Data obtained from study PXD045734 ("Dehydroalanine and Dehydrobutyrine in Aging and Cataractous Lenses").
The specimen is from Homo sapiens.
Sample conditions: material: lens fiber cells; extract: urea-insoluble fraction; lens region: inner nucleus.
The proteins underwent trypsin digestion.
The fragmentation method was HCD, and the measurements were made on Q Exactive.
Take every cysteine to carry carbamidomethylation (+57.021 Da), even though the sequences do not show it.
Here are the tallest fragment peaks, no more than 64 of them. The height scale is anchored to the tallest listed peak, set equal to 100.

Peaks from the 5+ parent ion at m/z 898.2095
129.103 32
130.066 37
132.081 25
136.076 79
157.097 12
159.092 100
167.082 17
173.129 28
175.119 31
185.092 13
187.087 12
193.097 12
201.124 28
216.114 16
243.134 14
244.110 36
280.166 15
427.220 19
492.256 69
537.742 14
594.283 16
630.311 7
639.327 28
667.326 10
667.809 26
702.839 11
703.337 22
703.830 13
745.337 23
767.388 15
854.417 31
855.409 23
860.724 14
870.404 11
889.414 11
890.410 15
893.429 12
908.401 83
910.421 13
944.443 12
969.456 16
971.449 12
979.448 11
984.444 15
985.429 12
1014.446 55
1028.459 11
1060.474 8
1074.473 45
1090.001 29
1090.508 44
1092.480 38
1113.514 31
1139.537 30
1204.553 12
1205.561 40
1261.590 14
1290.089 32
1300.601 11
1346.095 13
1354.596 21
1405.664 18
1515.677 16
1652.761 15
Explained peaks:
175.119: y1
492.256: y4
639.327: y5
767.388: y6
854.417: y7
1014.446: y8
1113.514: y9
944.443: y16^2
1090.001: y19^2
1139.537: y20^2
1290.089: y23^2
1354.596: y24^2
984.444: y26^3
630.311: b6
745.337: b7
908.401: b8
1092.480: b10
1205.561: b11
667.326: b12^2
702.839: b13^2
1346.095: y24-17^2
1074.473: b10-18
537.742: b10-18^2
594.283: b11-18^2
129.103: int VG-28
157.097: int VG
167.082: int PS-18
173.129: int LS-28
185.092: int PS
201.124: int LS
216.114: int GW-28
243.134: int EL
244.110: int GW
136.076: immonium Y
159.092: immonium W
703.337: b13^2 13C
1090.508: y19^2 13C
What it could be:
1. KGELSDDYPSLQAMGWEGN[+0.9840]EVGSFHVHSGAWVCSQFPGYR isolated at M+1 (more likely than not)
2. KGELSDDYPSLQ[+0.9840]AMGWEGN[+0.9840]EVGSFHVHSGAWVCSQFPGYR (less likely)
The extra dalton could be deamidation or an isotope peak.
Protein: Beta-crystallin A4 (CRYBA4, P53673); Position in protein: 119-158; Taxon: Homo sapiens; Precursor neutral mass: 4486.011 Da (M+1 peak)